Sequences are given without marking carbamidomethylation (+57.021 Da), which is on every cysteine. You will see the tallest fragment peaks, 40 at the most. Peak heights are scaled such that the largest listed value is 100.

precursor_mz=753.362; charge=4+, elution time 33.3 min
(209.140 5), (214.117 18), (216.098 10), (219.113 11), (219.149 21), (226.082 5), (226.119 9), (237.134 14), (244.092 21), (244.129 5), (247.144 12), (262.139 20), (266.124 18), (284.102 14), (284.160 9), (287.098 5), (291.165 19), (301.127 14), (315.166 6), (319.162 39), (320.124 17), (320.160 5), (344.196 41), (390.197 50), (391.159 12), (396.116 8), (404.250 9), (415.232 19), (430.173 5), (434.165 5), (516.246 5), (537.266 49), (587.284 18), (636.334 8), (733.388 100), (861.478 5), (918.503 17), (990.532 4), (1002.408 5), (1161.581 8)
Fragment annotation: 209.14 is int HV-CO; 216.10 is int QS; 219.11 is int FA; 219.15 is int VF-CO; 226.08 is int NE-H2O; 237.13 is int HV; 244.09 is int NE; 244.13 is y2-H2O+; 247.14 is int VF; 262.14 is y2+; 266.12 is int HQ; 287.10 is int GDN; 301.13 is int WN; 315.17 is int EGK; 319.16 is y3+; 320.12 is int FGD; 344.20 is b3+; 390.20 is y4+; 391.16 is int FAGD; 415.23 is int PVFA; 430.17 is int WNE; 434.17 is int FGDN; 516.25 is b5+; 537.27 is y5+; 587.28 is int PVFAGD; 636.33 is y6+; 733.39 is y7+; 861.48 is y8+; 918.50 is y9+; 1161.58 is y11+
Interpretation: PVFGDNGSGMHVHQSIWNEGKPVFAGDK
Confidence: 90%
Next best: nothing close
PTMs: none
Formula: C134H196N38O40S
Matched intensity: 85%
Bonds covered: 11 of 27
Residues whose order the peaks leave open: P1-F3, G4-D5, N6-W17, N18-E19, D27-K28

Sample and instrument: The sample: organism: bioreactor microbial community (Methylocystis, Pseudoxanthomonas, Meiothermus); treatment: methane with selenate as electron acceptor. The proteins underwent trypsin digestion. Acquired on Q Exactive Plus with HCD.